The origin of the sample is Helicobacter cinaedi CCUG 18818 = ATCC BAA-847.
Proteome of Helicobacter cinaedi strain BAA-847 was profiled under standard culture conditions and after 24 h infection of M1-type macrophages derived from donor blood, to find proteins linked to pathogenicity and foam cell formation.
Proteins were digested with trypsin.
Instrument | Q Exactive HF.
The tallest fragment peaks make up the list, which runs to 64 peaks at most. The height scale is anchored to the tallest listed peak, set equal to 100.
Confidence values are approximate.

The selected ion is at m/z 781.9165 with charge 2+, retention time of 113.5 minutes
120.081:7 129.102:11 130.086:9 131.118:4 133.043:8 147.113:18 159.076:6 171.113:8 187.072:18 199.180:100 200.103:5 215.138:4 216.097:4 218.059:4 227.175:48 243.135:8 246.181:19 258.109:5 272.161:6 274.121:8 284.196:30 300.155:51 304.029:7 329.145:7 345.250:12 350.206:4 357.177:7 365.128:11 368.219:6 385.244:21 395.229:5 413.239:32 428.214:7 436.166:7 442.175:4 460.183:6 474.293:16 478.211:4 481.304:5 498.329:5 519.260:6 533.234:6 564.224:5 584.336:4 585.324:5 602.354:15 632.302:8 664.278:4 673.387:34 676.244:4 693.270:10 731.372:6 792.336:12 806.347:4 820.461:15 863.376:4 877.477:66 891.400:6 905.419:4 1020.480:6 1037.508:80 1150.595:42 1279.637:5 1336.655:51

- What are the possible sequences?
  LLGELC[+57.0215]GFAQEVVK - confident, 99%

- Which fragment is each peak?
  {"147.113": "y1", "246.181": "y2", "345.250": "y3", "474.293": "y4", "602.354": "y5", "673.387": "y6", "820.461": "y7", "877.477": "y8", "1037.508": "y9", "519.260": "y9++", "1150.595": "y10", "1279.637": "y11", "1336.655": "y12", "227.175": "b2", "284.196": "b3", "413.239": "b4", "129.102": "y1-H2O", "130.086": "y1-NH3", "584.336": "y5-H2O", "585.324": "y5-NH3", "1020.480": "y9-NH3", "395.229": "b4-H2O", "199.180": "a2", "385.244": "a4", "159.076": "internal-GE-CO", "171.113": "internal-LG", "187.072": "internal-GE", "200.103": "internal-AQ", "215.138": "internal-EL-CO", "218.059": "internal-C[+57.0215]G", "243.135": "internal-EL", "258.109": "internal-QE", "274.121": "internal-LC[+57.0215]", "300.155": "internal-LGE", "329.145": "internal-AQE", "357.177": "internal-QEV", "365.128": "internal-C[+57.0215]GF", "428.214": "internal-AQEV", "436.166": "internal-C[+57.0215]GFA", "460.183": "internal-GELC[+57.0215]", "478.211": "internal-LC[+57.0215]GF", "120.081": "F immonium", "133.043": "C(cam) immonium"}

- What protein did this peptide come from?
  Histidine triad nucleotide-binding protein (HCBAA847_1170, A0AAI8MNZ0), residues 58 to 71; number of other genes with the same peptide: 1.

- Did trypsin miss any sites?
  Missed sites: 0.

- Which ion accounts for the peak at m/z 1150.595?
  The signal at m/z 1150.595 is annotated y10: the last 10 residues (LCGFAQEVVK), charge 1+.

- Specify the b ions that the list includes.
  b2, b3 and b4.